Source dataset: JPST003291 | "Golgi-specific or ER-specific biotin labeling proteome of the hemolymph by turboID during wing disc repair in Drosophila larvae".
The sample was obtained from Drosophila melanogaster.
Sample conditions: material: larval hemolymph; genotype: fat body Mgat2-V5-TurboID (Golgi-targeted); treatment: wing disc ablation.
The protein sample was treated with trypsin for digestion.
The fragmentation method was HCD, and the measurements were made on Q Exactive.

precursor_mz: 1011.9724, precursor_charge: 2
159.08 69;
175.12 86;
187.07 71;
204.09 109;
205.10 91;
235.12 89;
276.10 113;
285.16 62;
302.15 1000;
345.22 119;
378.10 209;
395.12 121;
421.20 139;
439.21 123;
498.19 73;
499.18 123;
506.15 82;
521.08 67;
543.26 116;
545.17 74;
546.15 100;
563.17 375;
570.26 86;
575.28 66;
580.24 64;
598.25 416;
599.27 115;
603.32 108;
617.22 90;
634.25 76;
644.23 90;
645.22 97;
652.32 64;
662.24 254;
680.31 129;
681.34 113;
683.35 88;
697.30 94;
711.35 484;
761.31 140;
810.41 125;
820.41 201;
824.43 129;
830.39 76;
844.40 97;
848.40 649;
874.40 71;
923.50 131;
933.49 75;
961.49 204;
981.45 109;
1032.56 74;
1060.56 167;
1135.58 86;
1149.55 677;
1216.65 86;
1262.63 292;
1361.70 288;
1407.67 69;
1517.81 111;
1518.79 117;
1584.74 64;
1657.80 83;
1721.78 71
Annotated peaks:
ion	m/z
y1	205.10
int HP	235.12
int M[Oxidation]Q	276.10
int QGV	285.16
y2	302.15
b3	378.10
y3-18	421.20
y3	439.21
b5-64	499.18
b4	506.15
int HYEI	543.26
b5-18	545.17
b5-17	546.15
b5	563.17
y9^2	575.28
a6	634.25
b6-18	644.23
b6-17	645.22
b6	662.24
y5	681.34
int PAHYEI	711.35
b7	761.31
y6	844.40
b8	874.40
y7	981.45
y9	1149.55
y10	1262.63
y11	1361.70
y13	1517.81
b14	1584.74
b15-64	1657.80
b15	1721.78
Rank 1: DDM[Oxidation]QGVVLPAHYEIHPW - 99%
Mods: oxidation on M3
Molecular formula: C92H131N23O27S
Calculated mass: 2021.9305 Da
Cleavages seen: 12 of 16
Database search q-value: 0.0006
Measured neutral mass: 2021.930 Da
Residues whose order the peaks leave open: D1-M3, P9-A10, E13-I14